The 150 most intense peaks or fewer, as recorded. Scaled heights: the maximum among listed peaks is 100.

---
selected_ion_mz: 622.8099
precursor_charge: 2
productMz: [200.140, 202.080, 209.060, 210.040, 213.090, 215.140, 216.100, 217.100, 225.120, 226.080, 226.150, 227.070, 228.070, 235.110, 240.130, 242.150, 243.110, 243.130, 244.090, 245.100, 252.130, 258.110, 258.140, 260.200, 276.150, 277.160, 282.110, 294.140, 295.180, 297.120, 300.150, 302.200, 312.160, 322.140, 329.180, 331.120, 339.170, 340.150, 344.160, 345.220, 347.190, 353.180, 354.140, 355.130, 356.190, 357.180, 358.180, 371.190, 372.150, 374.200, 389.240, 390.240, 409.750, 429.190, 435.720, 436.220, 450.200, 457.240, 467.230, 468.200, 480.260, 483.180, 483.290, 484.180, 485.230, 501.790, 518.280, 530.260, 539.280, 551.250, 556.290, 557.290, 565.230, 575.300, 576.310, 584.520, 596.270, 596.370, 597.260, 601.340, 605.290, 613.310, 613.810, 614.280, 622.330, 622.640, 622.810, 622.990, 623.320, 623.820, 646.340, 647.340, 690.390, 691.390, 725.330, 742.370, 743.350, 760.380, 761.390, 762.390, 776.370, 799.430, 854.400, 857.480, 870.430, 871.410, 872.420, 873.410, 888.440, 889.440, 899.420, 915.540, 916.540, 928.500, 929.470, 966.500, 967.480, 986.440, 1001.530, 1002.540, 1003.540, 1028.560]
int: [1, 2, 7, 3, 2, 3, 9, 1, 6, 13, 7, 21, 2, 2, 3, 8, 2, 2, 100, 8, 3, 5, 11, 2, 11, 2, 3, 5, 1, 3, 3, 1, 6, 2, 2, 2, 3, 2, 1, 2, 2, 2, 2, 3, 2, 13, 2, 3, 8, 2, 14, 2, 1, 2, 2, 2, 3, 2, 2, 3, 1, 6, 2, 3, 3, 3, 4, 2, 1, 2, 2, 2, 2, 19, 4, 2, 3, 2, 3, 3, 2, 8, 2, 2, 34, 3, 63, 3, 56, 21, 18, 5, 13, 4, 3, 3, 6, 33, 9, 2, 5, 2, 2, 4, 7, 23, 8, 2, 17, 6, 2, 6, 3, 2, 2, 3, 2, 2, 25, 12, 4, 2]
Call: DQLQNAGELEK (99%)
Modifications: none | Molecular formula: C51H85N15O21 | Explained intensity: 61% | Bonds covered: 8 of 10 | Neutral mass: 1243.605 Da | Stretches of unproven order: D1-Q2, E10-K11
Ion assignments: a2 at 216.100; b2-H2O at 226.080; b2-NH3 at 227.070; int(QL) at 242.150; int(QN) at 243.110; b2 at 244.090; int(AGE) at 258.110; y2-H2O at 258.140; y2 at 276.150; a3 at 329.180; b3-H2O at 339.170; b3-NH3 at 340.150; int(LQN) at 356.190; b3 at 357.180; b3 M+1 at 358.180; int(AGEL) at 371.190; int(NAGE) at 372.150; y3 at 389.240; y3 M+1 at 390.240; y8-H2O++ at 435.720; y8-H2O++ M+1 at 436.220; a4 at 457.240; b4-H2O at 467.230; b4-NH3 at 468.200; b4 at 485.230; y4 at 518.280; y10-H2O++ at 556.290; y5-H2O at 557.290; y5 at 575.300; p++ at 622.810; y6 at 646.340; y6 M+1 at 647.340; y7-H2O at 742.370; y7-NH3 at 743.350; y7 at 760.380; y7 M+1 at 761.390; y7 M+2 at 762.390; y8-H2O at 870.430; y8-NH3 at 871.410; y8-NH3 M+1 at 872.420; y8 at 888.440; y8 M+1 at 889.440; y9 at 1001.530; y9 M+1 at 1002.540; y9 M+2 at 1003.540

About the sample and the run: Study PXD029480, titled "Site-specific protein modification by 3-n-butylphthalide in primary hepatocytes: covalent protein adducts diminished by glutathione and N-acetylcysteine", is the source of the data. Sample origin: Rattus norvegicus. Digestion was done with trypsin. The data come from Q Exactive HF-X.